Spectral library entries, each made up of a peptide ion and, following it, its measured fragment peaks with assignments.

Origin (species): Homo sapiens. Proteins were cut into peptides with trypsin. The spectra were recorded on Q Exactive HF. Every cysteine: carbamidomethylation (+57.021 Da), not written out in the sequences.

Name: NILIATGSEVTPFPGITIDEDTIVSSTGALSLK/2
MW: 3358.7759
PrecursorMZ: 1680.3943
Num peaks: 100
147.113 5 y1
200.139 27 a2
227.174 8 int IL
228.134 58 b2
260.197 4 y2
268.165 5 int PGI
298.212 4 int LIA
299.171 6
313.223 11 a3
329.181 3 int GALS
341.218 100 b3
347.228 21 y3
357.140 3
367.235 3
375.150 4 int TGSE
399.261 3 int LIAT
400.218 4
412.261 11
428.177 4
430.230 3
446.190 4
454.302 41 b4
456.210 5
460.313 11 y4
474.219 8
496.278 4
497.349 5
508.315 7 b5-17
512.285 4 int PFPGI
513.304 10
525.341 23 b5
527.243 9
531.350 3 y5
541.265 3
545.255 8
557.256 5
575.266 6
581.364 4
588.370 16 y6
594.357 4
595.323 3
597.323 5 int PGITID
608.378 7 b6-18
609.362 8 b6-17
610.281 4
613.330 5 int PFPGIT
626.387 18 b6
628.294 7
640.333 5
646.303 9
648.373 6
658.340 5
665.401 10 b7-18
666.395 5
683.412 8 b7
689.418 9 y7
726.397 3
741.383 5
752.440 7
753.424 6
759.382 4
770.447 7 b8
771.430 6
776.450 17 y8
841.401 5
854.456 4
863.481 46 y9
873.439 3
881.472 19 b9-18
882.462 7 b9-17
885.472 5
899.479 9 b9
962.550 29 y10
968.499 3
969.489 4
980.539 6 b10-18
981.525 5 b10-17
986.520 5
998.544 11 b10
1009.037 11 y20^2
1037.534 4
1055.541 4
1075.647 5
1081.585 7 b11-18
1082.570 4 y21^2
1099.604 8 b11
1131.088 4 y22^2
1154.585 4
1176.682 14 y12
1182.118 4
1291.713 5 y13
1420.757 10 y14
1421.735 4
1535.779 12 y15
1648.855 4 y16
1749.913 10 y17
2017.071 19 y20
2261.232 13
2262.125 10
2362.216 3 y23
Chance of being right: 99%

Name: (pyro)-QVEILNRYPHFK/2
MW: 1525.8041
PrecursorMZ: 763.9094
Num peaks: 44
103.074 15
108.561 12
110.072 62 immonium H
120.081 25 immonium F
129.103 100 y1-18
130.087 19 y1-17
134.620 12
136.076 47 immonium Y
147.113 32 y1
159.093 14
175.119 17
183.114 16 a2
199.181 22
207.125 17 int PH-28
208.257 24
211.107 17 b2
226.119 13
235.120 19 int PH
294.181 74 y2
305.977 24
339.543 12
340.152 29 b3
416.240 13
418.734 20 b7^2
425.239 22 a4
431.239 17 y3
453.235 27 b4
528.291 24 y4
540.279 14 b9-17^2
594.337 24 y9^2
603.323 53
617.327 85 b10^2
627.355 30
628.356 53
676.862 15
836.460 62 b7
961.500 20 y7
967.451 16
971.508 22
999.529 93 b8
1074.583 45 y8
1122.550 14
1205.631 23
1233.631 52 b10
Chance of being right: 99%